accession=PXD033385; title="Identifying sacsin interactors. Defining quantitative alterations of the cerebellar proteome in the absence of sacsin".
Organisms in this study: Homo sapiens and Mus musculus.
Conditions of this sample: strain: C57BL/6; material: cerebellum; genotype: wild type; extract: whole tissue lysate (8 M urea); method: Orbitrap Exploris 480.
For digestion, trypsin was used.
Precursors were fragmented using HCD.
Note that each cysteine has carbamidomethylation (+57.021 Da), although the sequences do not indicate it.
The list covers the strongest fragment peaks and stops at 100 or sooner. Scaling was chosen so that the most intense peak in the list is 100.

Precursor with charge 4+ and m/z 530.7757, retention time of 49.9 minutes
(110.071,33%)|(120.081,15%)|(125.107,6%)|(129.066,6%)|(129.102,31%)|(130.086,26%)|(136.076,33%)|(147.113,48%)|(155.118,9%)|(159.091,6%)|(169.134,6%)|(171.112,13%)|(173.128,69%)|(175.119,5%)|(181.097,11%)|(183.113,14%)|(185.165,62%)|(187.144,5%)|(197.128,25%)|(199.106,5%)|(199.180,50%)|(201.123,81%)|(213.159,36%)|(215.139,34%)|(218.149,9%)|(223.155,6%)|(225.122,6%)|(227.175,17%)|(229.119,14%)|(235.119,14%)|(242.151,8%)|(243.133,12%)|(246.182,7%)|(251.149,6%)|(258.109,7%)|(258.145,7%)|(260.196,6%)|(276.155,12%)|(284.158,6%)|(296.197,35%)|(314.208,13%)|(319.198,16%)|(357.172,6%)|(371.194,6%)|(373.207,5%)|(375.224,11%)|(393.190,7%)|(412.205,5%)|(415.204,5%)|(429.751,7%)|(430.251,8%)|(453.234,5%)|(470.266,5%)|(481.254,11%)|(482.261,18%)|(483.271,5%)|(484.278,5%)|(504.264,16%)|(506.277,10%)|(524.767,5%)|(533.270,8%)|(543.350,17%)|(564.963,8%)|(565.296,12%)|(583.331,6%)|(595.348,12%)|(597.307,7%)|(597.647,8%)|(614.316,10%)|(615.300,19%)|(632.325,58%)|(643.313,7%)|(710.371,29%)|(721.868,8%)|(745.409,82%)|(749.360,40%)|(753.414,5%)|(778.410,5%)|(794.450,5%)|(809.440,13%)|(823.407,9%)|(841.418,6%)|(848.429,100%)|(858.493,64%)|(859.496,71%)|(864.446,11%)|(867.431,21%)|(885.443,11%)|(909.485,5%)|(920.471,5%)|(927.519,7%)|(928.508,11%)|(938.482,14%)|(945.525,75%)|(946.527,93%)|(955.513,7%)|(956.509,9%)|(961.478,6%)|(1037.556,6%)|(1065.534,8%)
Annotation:
m/z 147.113: y1 +K
m/z 218.149: y2 +A
m/z 319.198: y3 +T
m/z 482.261: y4 +Y
m/z 595.348: y5 +L
m/z 710.371: y6 +D
m/z 809.440: y7 +V
m/z 938.482: y8 +E
m/z 1037.556: y9 +V
m/z 243.133: b2 +EI
m/z 885.443: b8
m/z 129.102: y1-18
m/z 130.086: y1-17
m/z 201.123: y2-17
m/z 920.471: y8-18
m/z 225.122: b2-18
m/z 453.234: b4-18
m/z 867.431: b8-18
m/z 1065.534: b10-18
m/z 533.270: b10-18(2+)
m/z 215.139: a2
m/z 415.204: internal-SRGN
m/z 136.076: imm Y
Leading candidate: EILDSRGNPTVEVDLYTAK
Match confidence: firm
Mods: none
Theoretical neutral mass: 2119.0797 Da
Backbone bonds with an ion: 11 of 18
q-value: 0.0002
Precursor neutral mass: 2119.074 Da
Probably mixed in: LSLLQEVEK/2 at m/z 529.81, with y2 276.155, b3 314.208, y3 375.224, y4 504.264, y5 632.325, y6 745.409, y7 858.493, y8 945.525